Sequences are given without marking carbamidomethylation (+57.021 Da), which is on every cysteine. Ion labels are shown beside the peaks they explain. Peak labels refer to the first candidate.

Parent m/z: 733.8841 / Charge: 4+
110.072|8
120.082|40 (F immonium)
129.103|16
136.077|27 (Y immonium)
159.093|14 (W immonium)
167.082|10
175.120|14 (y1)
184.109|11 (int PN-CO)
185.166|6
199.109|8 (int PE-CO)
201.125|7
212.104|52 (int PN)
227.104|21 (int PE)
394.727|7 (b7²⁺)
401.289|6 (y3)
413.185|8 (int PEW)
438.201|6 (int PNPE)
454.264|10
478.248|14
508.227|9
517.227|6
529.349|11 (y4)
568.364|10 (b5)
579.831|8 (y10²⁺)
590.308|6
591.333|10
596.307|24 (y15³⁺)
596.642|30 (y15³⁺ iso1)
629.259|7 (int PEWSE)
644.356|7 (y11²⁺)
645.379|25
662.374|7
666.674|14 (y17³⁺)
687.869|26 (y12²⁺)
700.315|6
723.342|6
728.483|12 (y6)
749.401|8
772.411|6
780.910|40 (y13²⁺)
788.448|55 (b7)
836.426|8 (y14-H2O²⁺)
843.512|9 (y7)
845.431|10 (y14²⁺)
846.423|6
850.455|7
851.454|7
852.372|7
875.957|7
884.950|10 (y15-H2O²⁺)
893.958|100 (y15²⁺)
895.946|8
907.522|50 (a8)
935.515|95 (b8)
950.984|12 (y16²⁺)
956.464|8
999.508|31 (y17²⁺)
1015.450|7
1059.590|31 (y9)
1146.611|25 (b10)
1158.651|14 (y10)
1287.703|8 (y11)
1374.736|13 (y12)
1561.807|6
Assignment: IRLGQYGFPNPEWSEVSEDAKQLIR (almost certain, 99%)
Modified residues: none; Elemental formula: C132H202N36O40; Theoretical neutral mass: 2931.4879 Da; Error: +6.6 ppm; Matched intensity: 79%; Bonds covered: 16 of 24; From protein: MAP kinase-activated protein kinase 3 (MAPKAPK3, Q16644); Protein's organism: Homo sapiens; Order not fixed by the main ion series: I1-Q5, Y6-G7, S17-E18, A20-K21

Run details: This one is from Homo sapiens. Digestion: trypsin. Fragmented by HCD.